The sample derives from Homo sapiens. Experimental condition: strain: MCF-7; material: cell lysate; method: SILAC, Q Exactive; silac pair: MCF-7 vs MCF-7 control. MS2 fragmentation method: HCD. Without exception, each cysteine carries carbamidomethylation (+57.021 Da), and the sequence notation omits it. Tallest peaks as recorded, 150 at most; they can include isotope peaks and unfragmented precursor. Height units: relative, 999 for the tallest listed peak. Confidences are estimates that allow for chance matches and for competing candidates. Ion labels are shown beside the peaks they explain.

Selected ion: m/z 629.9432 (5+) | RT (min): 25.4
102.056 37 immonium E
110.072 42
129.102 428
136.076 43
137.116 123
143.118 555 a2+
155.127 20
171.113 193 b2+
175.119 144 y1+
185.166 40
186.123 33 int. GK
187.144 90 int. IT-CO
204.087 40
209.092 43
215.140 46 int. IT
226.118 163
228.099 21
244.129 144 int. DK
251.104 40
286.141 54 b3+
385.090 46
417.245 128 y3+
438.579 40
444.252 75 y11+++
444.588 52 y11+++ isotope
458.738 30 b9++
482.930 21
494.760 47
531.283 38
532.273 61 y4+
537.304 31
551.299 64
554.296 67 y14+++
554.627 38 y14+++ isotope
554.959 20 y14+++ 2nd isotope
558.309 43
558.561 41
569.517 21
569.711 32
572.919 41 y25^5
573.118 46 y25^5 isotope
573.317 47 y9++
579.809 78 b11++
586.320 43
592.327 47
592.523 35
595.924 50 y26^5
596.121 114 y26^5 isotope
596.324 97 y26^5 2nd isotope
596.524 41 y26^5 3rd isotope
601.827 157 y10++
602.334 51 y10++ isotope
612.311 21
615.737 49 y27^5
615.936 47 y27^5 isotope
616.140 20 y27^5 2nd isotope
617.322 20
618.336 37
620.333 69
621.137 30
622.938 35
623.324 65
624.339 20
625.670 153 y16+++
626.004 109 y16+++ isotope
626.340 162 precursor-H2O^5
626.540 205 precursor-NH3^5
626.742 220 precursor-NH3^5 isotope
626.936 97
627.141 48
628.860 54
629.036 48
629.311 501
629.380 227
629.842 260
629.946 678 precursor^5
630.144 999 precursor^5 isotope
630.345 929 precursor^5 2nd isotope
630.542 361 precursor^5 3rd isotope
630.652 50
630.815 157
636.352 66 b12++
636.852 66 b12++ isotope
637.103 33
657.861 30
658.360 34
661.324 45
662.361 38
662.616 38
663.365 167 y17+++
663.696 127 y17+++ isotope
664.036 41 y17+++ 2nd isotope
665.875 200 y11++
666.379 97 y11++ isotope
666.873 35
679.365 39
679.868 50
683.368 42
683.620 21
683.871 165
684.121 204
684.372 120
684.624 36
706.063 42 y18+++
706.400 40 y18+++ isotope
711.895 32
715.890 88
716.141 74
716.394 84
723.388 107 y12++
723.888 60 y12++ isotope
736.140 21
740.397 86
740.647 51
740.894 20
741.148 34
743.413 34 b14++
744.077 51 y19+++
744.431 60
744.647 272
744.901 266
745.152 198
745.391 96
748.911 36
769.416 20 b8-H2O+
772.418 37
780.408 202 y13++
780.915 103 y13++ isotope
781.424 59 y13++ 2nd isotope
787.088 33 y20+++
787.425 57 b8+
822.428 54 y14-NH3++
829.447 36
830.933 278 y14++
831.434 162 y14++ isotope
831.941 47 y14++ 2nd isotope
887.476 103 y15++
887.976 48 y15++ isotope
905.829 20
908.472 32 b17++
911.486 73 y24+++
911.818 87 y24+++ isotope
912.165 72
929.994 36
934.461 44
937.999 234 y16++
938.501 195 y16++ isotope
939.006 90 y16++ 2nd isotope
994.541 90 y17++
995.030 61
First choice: AVDKSTGKENKITITNDKGRLSKEDIER - 0.99
Chemical formula: C131H229N41O48; Precursor mass error: +1.8 ppm; Matched intensity: 61%; Source protein: Heat shock cognate 71 kDa protein (HSPA8, P11142); Taxon: Homo sapiens; Order not fixed by the main ion series: S5-K8, R20-E24, I26-E27